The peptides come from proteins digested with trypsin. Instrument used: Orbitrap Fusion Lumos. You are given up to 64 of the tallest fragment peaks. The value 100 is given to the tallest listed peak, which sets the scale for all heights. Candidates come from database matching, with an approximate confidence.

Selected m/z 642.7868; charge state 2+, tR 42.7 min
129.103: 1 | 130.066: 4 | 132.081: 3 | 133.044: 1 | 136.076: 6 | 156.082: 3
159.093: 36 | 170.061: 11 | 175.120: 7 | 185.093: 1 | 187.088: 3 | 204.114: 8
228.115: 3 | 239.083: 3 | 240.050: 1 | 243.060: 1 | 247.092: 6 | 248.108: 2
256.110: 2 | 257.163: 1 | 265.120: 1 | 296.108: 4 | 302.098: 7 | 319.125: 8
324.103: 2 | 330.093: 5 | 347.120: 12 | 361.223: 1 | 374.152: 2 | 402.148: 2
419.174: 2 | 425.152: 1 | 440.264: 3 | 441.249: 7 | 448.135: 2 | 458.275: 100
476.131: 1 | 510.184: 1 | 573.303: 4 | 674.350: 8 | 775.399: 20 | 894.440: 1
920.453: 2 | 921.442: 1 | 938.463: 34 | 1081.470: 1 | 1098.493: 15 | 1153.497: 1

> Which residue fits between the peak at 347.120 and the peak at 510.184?
Gap 163.064: tyrosine (Y), residue mass 163.063.

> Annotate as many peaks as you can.
133.044 [C(cam) immonium], 136.076 [Y immonium], 159.093 [W immonium], 175.120 [y1], 185.093 [int(PS)], 257.163 [y2-NH3], 265.120 [int(YT)], 296.108 [int(C(cam)Y-CO)], 319.125 [a2], 324.103 [int(C(cam)Y)], 347.120 [b2], 361.223 [y3], 425.152 [int(C(cam)YT)], 440.264 [y4-H2O], 441.249 [y4-NH3], 458.275 [y4], 510.184 [b3], 573.303 [y5], 674.350 [y6], 775.399 [y7], 920.453 [y8-H2O], 921.442 [y8-NH3], 938.463 [y8], 1081.470 [y9-NH3], 1098.493 [y9]

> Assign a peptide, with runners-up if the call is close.
WC(cam)YTTDPSVR
How sure: 0.99